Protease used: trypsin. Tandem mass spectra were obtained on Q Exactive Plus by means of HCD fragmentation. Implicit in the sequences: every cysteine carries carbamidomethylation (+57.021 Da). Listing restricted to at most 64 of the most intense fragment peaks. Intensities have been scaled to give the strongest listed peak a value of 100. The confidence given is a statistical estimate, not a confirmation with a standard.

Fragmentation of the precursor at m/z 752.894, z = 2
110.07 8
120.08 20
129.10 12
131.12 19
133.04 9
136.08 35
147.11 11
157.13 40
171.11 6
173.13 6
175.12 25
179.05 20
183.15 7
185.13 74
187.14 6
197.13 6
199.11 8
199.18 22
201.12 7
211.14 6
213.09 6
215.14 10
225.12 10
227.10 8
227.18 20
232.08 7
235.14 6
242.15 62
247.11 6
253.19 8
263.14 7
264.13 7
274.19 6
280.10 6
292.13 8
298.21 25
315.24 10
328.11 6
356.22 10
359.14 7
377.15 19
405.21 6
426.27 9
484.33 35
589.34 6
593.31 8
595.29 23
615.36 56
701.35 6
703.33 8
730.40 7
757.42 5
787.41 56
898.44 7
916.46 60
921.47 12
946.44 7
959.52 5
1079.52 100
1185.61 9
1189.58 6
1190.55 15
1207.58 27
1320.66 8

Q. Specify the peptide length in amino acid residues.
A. 13 amino acid residues.

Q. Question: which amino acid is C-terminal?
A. Arginine [R].

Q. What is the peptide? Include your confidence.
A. ALLQYEGDMPIVR
Estimated confidence: almost certain, 99%

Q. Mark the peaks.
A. 175.12: y1, 274.19: y2, 484.33: y4, 615.36: y5, 730.40: y6, 787.41: y7, 916.46: y8, 1079.52: y9, 1207.58: y10, 1320.66: y11, 185.13: b2, 298.21: b3, 426.27: b4, 589.34: b5, 898.44: y8-18, 1190.55: y10-17, 595.29: y10-18^2, 701.35: b6-17, 157.13: a2, 183.15: int PI-28, 199.18: int LL-28, 211.14: int PI, 227.18: int LL, 242.15: int LQ, 264.13: int QY-28, 292.13: int QY, 405.21: int LQY, 136.08: Y immonium